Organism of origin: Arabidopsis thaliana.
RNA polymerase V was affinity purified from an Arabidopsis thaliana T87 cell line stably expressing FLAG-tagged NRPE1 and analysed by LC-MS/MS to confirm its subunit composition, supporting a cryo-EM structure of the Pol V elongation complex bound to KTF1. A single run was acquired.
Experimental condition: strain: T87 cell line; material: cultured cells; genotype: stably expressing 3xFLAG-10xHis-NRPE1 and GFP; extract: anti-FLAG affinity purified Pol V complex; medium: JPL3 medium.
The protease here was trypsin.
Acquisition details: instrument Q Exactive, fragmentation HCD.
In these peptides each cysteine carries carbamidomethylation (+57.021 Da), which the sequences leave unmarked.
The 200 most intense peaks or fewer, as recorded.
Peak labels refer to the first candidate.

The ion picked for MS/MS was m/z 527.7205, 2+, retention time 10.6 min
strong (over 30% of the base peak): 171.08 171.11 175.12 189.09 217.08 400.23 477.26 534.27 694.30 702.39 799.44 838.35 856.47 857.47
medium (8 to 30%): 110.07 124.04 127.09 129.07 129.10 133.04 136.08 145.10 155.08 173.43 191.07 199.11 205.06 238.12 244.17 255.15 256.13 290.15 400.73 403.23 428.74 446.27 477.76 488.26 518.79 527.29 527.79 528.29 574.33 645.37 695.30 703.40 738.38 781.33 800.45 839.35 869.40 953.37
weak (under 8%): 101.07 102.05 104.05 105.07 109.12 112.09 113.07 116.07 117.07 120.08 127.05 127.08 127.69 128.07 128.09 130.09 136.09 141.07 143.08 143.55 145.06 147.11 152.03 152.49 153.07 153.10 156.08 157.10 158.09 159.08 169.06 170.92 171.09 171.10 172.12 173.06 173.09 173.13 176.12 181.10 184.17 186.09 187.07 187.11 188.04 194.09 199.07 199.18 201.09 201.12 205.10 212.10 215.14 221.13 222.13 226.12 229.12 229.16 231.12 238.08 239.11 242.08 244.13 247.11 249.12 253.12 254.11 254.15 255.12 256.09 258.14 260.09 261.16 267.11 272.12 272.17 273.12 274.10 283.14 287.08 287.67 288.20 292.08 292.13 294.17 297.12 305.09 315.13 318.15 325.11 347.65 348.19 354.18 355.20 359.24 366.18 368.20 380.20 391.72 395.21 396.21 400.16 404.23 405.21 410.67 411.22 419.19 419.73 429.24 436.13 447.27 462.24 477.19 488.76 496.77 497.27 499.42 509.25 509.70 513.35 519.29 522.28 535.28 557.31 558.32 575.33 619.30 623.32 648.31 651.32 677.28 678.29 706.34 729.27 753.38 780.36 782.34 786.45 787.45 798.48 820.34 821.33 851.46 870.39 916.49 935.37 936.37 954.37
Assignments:
m/z 838.35: y7
m/z 175.12: y1
m/z 694.30: y5
m/z 534.27: y4
m/z 217.08: b2
m/z 189.09: a2
m/z 839.35: y7 13C
m/z 781.33: y6
m/z 403.23: y3
m/z 290.15: y2
m/z 695.30: y5 13C
m/z 133.04: Imm-C(cam)
m/z 347.65: y5 2+
m/z 274.10: b3
m/z 273.12: y2-NH3
m/z 256.09: b3-H2O
m/z 935.37: y8-H2O
m/z 158.09: y1-NH3
m/z 535.28: y4 13C
m/z 821.33: y7-NH3
m/z 305.09: int. GSC
m/z 820.34: y7-H2O
m/z 677.28: y5-NH3
m/z 104.05: Imm-M
m/z 287.08: int. GSC-H2O
m/z 410.67: y7-H2O 2+
m/z 199.07: b2-H2O
m/z 936.37: y8-H2O 13C
m/z 436.13: int. GSCM
m/z 242.08: int. DGS-H2O
m/z 404.23: y3 13C
m/z 260.09: int. DGS
m/z 112.09: Imm-R-NH3
m/z 176.12: y1 13C
Suggested sequence: TDGSCMIDR
Match probability: 0.99
Other contenders: n/a
Calculated mass: 1053.4219 Da | Bond coverage: 7 of 8 | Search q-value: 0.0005 | Order not shown by the fragments: T1-D2